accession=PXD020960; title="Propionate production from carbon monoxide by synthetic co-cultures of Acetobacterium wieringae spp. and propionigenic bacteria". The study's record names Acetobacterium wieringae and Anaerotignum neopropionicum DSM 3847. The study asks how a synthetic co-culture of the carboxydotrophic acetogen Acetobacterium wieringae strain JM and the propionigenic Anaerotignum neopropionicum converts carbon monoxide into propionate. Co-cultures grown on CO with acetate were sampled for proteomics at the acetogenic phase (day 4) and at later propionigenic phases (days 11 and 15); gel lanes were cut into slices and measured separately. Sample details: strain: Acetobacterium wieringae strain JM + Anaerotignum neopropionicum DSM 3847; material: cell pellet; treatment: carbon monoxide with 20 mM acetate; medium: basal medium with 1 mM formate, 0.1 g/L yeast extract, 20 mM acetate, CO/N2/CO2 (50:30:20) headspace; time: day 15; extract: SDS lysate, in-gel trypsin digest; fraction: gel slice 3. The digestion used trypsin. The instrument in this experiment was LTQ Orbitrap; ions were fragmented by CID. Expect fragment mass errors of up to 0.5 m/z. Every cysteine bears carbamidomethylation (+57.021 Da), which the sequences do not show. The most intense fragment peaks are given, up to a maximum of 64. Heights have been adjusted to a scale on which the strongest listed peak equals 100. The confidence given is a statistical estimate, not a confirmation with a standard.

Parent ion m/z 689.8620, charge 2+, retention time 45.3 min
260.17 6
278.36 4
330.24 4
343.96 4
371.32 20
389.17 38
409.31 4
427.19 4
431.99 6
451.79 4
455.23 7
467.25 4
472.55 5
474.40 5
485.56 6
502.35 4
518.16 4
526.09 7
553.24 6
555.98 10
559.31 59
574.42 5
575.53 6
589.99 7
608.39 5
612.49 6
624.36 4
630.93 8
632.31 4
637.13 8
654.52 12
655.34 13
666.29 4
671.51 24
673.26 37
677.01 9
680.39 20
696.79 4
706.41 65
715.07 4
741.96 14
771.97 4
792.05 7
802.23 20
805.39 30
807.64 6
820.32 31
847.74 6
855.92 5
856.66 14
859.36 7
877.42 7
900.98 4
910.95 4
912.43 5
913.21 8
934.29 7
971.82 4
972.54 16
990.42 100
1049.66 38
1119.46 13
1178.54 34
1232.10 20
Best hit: SLEDEVFGIEIK [99%]
Modified residues: none
Formula: C62H99N13O22
Theoretical neutral mass: 1377.7028 Da
Bonds covered: 8 of 11
From protein: Chemotaxis protein CheW (cheW_2, A0A1F2PGC1)
Position in protein: 24-35
Protein's organism: Acetobacterium wieringae
Neutral mass: 1377.709 Da
Cleavage: one end was not made by the enzyme
Stretches of unproven order: S1-L2, D4-E5, I11-K12
Marked peaks:
260.17 6 y2
278.36 4 n/a
330.24 4 b3
343.96 4 n/a
371.32 20 n/a
389.17 38 y3
409.31 4 n/a
427.19 4 b4-H2O
431.99 6 n/a
451.79 4 n/a
455.23 7 n/a
467.25 4 n/a
472.55 5 n/a
474.40 5 n/a
485.56 6 n/a
502.35 4 y4
518.16 4 n/a
526.09 7 n/a
553.24 6 n/a
555.98 10 n/a
559.31 59 y5
574.42 5 n/a
575.53 6 n/a
589.99 7 n/a
608.39 5 n/a
612.49 6 n/a
624.36 4 n/a
630.93 8 n/a
632.31 4 n/a
637.13 8 n/a
654.52 12 n/a
655.34 13 b6-H2O
666.29 4 n/a
671.51 24 n/a
673.26 37 b6
677.01 9 n/a
680.39 20 n/a
696.79 4 n/a
706.41 65 y6
715.07 4 n/a
741.96 14 n/a
771.97 4 n/a
792.05 7 n/a
802.23 20 b7-H2O
805.39 30 y7
807.64 6 n/a
820.32 31 b7
847.74 6 n/a
855.92 5 n/a
856.66 14 n/a
859.36 7 b8-H2O
877.42 7 b8
900.98 4 n/a
910.95 4 n/a
912.43 5 n/a
913.21 8 n/a
934.29 7 n/a
971.82 4 n/a
972.54 16 b9-H2O
990.42 100 b9
1049.66 38 y9
1119.46 13 b10
1178.54 34 y10
1232.10 20 n/a